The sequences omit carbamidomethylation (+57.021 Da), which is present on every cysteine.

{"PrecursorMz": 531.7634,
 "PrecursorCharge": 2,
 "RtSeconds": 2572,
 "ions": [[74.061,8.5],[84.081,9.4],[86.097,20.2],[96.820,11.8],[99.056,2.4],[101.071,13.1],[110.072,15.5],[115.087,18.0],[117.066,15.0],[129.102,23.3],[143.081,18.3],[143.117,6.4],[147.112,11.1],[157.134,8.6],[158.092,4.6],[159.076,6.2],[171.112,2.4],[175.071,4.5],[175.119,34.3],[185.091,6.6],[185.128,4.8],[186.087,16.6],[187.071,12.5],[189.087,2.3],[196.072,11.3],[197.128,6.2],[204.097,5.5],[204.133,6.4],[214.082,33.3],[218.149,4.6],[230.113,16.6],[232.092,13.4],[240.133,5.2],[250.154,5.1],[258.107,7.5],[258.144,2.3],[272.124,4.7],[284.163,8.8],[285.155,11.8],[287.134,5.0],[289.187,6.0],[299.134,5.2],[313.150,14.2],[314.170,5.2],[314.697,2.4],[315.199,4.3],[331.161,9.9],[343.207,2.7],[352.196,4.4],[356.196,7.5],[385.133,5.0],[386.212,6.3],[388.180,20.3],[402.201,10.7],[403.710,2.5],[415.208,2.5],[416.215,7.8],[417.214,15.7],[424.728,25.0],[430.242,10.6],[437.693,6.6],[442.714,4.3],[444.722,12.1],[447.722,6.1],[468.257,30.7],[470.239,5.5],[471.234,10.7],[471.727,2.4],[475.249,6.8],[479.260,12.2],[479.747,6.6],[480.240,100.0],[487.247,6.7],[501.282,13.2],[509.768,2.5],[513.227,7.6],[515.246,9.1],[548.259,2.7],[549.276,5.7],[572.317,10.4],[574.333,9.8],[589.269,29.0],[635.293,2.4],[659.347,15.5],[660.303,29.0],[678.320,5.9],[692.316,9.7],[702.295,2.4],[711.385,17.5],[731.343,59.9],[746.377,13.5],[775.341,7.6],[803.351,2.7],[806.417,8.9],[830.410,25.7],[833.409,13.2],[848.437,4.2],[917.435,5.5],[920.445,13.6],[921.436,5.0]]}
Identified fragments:
175.119 → y1
343.207 → y3
430.242 → y4
501.282 → y5
572.317 → y6
659.347 → y7
746.377 → y8
833.409 → y9
417.214 → y9++
920.445 → y10
143.081 → b2
230.113 → b3
158.092 → y1-NH3
299.134 → b4-H2O
702.295 → b9-H2O
115.087 → a2
Matches:
1. AASSSSAASAPR 0.99
Precursor error: +2.0 ppm
Backbone bonds with an ion: 9 of 11
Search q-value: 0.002
Specificity: one end was not made by the enzyme
Order not shown by the fragments: A10-P11

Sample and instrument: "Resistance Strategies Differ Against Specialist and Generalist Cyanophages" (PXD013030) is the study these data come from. The digesting enzyme was trypsin. Instrument: Q Exactive, HCD.